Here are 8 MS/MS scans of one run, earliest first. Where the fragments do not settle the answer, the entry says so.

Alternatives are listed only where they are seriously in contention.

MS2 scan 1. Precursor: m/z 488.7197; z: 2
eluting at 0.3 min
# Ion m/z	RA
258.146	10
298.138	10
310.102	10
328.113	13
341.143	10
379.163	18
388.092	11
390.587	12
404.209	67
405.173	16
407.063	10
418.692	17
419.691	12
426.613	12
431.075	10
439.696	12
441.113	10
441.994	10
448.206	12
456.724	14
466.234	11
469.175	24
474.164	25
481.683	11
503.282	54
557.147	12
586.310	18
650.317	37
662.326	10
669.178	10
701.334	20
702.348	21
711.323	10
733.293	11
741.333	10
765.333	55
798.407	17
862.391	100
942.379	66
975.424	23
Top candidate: NPDM[+15.9949]VAGEK (very strong, 99%)
Modifications: oxidation on M4 | Share of listed intensity explained: 44% | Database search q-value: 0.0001 | Stretches of unproven order: A6-K9
Labelled peaks: 404.209 y4, 503.282 y5, 650.317 y6, 765.333 y7, 862.391 y8, 474.164 b4, 258.146 y2-H2O, 310.102 b3-NH3, 456.724 prec-CH4SO^2+

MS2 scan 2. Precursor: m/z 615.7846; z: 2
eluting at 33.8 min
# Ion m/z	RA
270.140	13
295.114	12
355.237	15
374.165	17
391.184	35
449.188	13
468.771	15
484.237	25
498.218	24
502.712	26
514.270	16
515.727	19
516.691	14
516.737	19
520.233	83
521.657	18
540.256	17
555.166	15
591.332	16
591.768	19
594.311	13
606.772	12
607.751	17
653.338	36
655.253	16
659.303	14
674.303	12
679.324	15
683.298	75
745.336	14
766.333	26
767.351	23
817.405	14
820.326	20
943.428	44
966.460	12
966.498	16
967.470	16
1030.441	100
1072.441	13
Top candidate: SLSLM[+15.9949]YESER (strong, 90%)
Modifications: oxidation on M5 | Share of listed intensity explained: 41% | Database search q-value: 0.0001 | Stretches of unproven order: S1-L2, L4-M5, E7-R10
Labelled peaks: 520.233 y4, 683.298 y5, 943.428 y7, 1030.441 y8, 515.727 y8^2+, 374.165 y3-NH3, 766.333 y6-CH4SO, 270.140 b3-H2O, 606.772 prec-H2O^2+

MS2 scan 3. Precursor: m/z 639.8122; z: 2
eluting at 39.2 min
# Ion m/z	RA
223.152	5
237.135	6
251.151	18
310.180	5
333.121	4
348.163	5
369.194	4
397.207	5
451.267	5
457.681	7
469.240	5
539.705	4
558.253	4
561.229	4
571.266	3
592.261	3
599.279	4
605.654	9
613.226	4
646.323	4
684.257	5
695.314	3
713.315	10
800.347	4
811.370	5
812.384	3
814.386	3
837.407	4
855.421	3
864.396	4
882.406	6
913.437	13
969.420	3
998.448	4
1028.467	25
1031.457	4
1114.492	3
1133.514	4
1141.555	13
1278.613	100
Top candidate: HLDLSNMASYK (very strong, 99%)
Modifications: none | Share of listed intensity explained: 74% | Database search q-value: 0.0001 | Stretches of unproven order: Y10-K11
Labelled peaks: 310.180 y2, 397.207 y3, 599.279 y5, 713.315 y6, 800.347 y7, 913.437 y8, 1028.467 y9, 1141.555 y10, 571.266 y10^2+, 251.151 b2, 811.370 b7, 882.406 b8, 969.420 b9, 695.314 y6-H2O, 348.163 b3-H2O, 864.396 b8-H2O, 1114.492 b10-H2O, 558.253 b10-NH3^2+, 223.152 a2, 1278.613 prec, 333.121 internal-SNM

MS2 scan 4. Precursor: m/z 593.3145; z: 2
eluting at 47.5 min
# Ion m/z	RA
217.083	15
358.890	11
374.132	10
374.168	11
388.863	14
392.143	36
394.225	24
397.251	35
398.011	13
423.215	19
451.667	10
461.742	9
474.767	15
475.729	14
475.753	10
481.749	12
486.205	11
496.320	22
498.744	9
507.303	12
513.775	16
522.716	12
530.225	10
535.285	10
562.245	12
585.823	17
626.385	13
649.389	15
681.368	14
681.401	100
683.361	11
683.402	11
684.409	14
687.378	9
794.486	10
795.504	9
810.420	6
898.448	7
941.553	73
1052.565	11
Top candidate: DEFLGQVHLK (very strong, 99%)
Modifications: none | Share of listed intensity explained: 45% | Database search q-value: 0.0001 | Stretches of unproven order: D1-E2, H8-K10
Labelled peaks: 397.251 y3, 496.320 y4, 681.401 y6, 794.486 y7, 941.553 y8, 392.143 b3, 562.245 b5, 374.132 b3-H2O, 217.083 a2

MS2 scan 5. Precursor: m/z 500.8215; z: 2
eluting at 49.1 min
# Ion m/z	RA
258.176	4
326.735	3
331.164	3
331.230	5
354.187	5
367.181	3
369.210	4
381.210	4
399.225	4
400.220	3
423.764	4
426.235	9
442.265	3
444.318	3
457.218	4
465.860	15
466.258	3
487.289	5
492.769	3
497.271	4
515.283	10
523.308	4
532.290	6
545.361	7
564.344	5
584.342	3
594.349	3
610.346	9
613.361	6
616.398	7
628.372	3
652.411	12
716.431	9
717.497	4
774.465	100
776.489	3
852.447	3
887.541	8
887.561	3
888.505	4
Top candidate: LIGTATIALK (very strong, 99%)
Modifications: none | Share of listed intensity explained: 42% | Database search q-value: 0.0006 | Stretches of unproven order: G3-T4, A8-K10
Labelled peaks: 331.230 y3, 444.318 y4, 545.361 y5, 616.398 y6, 774.465 y8, 887.561 y9

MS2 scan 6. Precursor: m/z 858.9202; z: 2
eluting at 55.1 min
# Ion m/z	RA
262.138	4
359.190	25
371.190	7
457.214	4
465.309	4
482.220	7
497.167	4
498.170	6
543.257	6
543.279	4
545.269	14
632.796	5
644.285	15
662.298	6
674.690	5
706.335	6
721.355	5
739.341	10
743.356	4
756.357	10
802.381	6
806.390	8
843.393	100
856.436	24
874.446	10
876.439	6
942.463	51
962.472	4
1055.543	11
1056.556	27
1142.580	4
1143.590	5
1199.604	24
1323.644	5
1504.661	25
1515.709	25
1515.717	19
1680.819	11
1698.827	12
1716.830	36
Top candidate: ISSTEGSLVSPNWPDK (very strong, 99%)
Modifications: none | Share of listed intensity explained: 65% | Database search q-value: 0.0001 | Stretches of unproven order: S2-E5, P11-N12, D15-K16
Labelled peaks: 262.138 y2, 359.190 y3, 545.269 y4, 756.357 y6, 843.393 y7, 942.463 y8, 1055.543 y9, 1142.580 y10, 1199.604 y11, 802.381 y15^2+, 662.298 b7, 874.446 b9, 739.341 y6-NH3, 706.335 y13-H2O^2+, 371.190 b4-H2O, 644.285 b7-H2O, 856.436 b9-H2O, 1716.830 prec, 1143.590 y10 isotope

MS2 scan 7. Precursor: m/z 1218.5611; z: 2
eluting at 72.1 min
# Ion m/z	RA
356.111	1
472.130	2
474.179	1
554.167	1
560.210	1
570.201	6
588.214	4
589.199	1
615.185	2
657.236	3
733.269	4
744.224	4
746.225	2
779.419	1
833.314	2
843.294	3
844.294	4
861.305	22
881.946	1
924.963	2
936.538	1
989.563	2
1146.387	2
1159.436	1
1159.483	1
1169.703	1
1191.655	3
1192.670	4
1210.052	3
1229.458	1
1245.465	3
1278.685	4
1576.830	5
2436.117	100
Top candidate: EEDDVSGEPEASPSADTTILFVK (weak, 60%)
Labelled peaks: 936.538 y8, 1191.655 y11, 1278.685 y12, 924.963 y18^2+, 588.214 b5, 861.305 b8, 1245.465 b12, 989.563 y9-H2O, 779.419 y15-H2O^2+, 356.111 b3-H2O, 570.201 b5-H2O, 657.236 b6-H2O, 843.294 b8-H2O, 833.314 a8, 1210.052 prec-NH3^2+, 2436.117 prec

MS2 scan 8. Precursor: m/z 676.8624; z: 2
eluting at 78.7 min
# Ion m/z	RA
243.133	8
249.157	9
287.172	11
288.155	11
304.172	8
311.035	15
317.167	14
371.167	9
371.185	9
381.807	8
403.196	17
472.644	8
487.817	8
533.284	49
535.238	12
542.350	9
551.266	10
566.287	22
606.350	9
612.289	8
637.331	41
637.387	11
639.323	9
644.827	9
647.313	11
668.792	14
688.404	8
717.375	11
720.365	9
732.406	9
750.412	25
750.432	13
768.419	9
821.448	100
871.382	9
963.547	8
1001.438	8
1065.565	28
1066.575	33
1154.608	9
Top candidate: SLSPFAIAYLDR (strong, 90%)
Modifications: none | Share of listed intensity explained: 53% | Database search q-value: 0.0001 | Stretches of unproven order: S1-S3, P4-F5, Y9-R12
Labelled peaks: 566.287 y4, 637.331 y5, 750.412 y6, 821.448 y7, 1065.565 y9, 533.284 y9^2+, 288.155 b3, 732.406 y6-H2O, 403.196 internal-SPFA, 1066.575 y9 isotope

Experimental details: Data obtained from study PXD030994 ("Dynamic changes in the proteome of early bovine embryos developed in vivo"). The sample was obtained from Bos taurus. The study follows proteome changes across preimplantation development of bovine embryos produced in vivo in superovulated, inseminated donor cows. Pools of embryos at successive stages (8-12 cell, morula, compact morula, blastocyst in these runs) were compared by label-free spectral counting, with pairwise comparisons between consecutive stages. Conditions of this sample: strain: Holstein (donor dams); material: pooled embryos; setting: developed in vivo; time: blastocyst. Protein digestion was performed with trypsin. Acquired on timsTOF Pro.